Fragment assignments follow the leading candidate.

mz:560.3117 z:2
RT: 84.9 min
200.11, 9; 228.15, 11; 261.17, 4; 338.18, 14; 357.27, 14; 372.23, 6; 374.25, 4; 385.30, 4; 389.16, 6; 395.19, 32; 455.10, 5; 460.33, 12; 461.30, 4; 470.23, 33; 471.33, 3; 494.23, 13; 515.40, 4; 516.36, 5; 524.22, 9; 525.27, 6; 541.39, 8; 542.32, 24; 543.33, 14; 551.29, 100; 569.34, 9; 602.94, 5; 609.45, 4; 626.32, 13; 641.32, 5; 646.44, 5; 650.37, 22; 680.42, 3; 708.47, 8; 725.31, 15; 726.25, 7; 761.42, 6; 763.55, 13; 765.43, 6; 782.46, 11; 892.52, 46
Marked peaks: y2 +YR = 338.18, y3 +G = 395.19, y4 +V = 494.23, y6 +VG = 650.37, y7 +L = 763.55, y8 +E = 892.52, b2 +[+57.0215]-GL = 228.15, b3 +E = 357.27, b4 +L = 470.23, b5 +V = 569.34, b6 +G = 626.32, b7 +V = 725.31, b8 +G = 782.46, b8-NH3 = 765.43, a2 = 200.11, a5 = 541.39, b4 13C = 471.33, b7 13C = 726.25
Peptide call: [+57.0215]-GLELVGVGYR
P(correct): 70%

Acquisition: The sample was taken from Bacillus subtilis subsp. subtilis str. 168. Conditions of this sample: strain: 168 trp+; material: cells; extract: trypsin digest; method: LTQ Orbitrap Elite, CID. The peptides come from proteins digested with trypsin. The experiment used CID for fragmentation. MS2 resolution: low (0.5 m/z tolerance).